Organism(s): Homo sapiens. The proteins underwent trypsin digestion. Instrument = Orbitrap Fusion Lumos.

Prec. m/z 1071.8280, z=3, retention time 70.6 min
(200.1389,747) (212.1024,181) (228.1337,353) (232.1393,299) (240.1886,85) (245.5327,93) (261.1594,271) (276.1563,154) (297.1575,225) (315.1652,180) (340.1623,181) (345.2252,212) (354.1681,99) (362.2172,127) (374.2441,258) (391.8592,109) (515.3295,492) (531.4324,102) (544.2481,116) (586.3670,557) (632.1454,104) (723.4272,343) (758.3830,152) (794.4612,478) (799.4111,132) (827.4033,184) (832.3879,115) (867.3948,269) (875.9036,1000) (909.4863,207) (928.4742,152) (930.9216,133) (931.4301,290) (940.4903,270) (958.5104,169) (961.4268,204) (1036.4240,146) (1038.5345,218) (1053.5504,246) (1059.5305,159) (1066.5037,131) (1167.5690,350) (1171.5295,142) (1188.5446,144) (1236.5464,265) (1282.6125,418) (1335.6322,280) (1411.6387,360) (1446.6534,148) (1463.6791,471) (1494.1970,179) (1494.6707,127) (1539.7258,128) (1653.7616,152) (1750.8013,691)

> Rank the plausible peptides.
NISLNKEEMEFQPNQEDEEDAHAGIIGR
Estimated probability: 0.99
Other contenders: none found

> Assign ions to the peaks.
y16^2 = 875.9036 | a2 = 200.1389 | y16 = 1750.8013 | y6 = 586.3670 | y5 = 515.3295 | y8 = 794.4612 | b12 = 1463.6791 | y12 = 1282.6125 | y13 = 1411.6387 | b2 = 228.1337 | y11 = 1167.5690 | y7 = 723.4272 | y2 = 232.1393 | y17-NH3^2 = 931.4301 | b11 = 1335.6322 | y16-NH3^2 = 867.3948 | b3-H2O = 297.1575 | y10 = 1038.5345 | y3 = 345.2252 | y9 = 909.4863 | int PN = 212.1024 | int QPN = 340.1623 | b3 = 315.1652 | b9 = 1059.5305 | y15 = 1653.7616 | b8 = 928.4742 | b12-NH3 = 1446.6534 | b10 = 1188.5446 | b10-NH3 = 1171.5295 | y17-H2O^2 = 930.9216 | y14 = 1539.7258 | y7^2 = 362.2172

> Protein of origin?
Bestrophin-1 (BEST1, O76090), residues 365 to 392.

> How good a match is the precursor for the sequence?
The theoretical value, m/z 1071.8300, yields a relative error of -1.8 ppm.

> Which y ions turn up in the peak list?
y2, y3, y5, y6, y7, y8, y9, y10, y11, y12, y13, y14, y15 and y16.